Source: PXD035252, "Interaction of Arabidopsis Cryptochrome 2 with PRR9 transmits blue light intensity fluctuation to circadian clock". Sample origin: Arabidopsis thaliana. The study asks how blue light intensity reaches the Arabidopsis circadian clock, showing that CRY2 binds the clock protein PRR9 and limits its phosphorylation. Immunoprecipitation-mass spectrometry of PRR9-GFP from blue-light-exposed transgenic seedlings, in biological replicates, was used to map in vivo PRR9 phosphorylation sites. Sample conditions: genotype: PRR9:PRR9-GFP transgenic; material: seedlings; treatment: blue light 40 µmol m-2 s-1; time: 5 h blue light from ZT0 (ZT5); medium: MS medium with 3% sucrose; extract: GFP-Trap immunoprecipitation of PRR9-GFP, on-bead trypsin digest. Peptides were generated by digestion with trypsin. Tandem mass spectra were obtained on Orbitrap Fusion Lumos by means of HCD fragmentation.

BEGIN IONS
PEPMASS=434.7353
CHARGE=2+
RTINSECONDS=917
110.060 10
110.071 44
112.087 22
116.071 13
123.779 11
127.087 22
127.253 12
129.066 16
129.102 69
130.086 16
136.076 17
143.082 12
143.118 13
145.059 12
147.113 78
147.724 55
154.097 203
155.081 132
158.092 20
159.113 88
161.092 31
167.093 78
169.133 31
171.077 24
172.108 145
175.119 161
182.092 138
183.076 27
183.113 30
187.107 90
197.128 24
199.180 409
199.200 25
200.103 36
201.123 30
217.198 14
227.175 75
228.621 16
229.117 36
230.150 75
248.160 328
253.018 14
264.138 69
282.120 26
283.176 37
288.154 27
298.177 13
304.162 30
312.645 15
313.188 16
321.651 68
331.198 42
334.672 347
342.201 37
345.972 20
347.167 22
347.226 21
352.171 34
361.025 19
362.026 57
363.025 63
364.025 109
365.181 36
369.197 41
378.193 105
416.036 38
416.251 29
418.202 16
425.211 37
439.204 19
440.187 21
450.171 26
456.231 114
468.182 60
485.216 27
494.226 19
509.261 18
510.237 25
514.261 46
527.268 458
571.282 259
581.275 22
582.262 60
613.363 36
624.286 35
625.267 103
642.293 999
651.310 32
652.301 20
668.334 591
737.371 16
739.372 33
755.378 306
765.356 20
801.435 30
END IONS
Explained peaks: 175.119 y1 +R; 369.197 y2 +H[Carbamidomethyl]; 456.231 y3 +S; 527.268 y4 +A; 264.138 y4 2+; 642.293 y5 +D; 321.651 y5 2+; 755.378 y6 +L; 378.193 y6 2+; 227.175 b2 +LL; 342.201 b3 +D; 158.092 y1-NH3; 352.171 y2-NH3; 439.204 y3-NH3; 509.261 y4-H2O; 510.237 y4-NH3; 624.286 y5-H2O; 625.267 y5-NH3; 312.645 y5-H2O 2+; 737.371 y6-H2O; 199.180 a2; 201.123 internal LD-CO; 229.117 internal LD; 282.120 internal SH[Carbamidomethyl]; 468.182 internal DASH[Carbamidomethyl]; 110.071 Imm-H; 112.087 Imm-R-NH3
Sequence: LLDASH[Carbamidomethyl]R, probability 0.90
Precursor mass error: -0.3 ppm
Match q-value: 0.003
Precursor neutral mass: 867.456 Da
Order taken from the database: none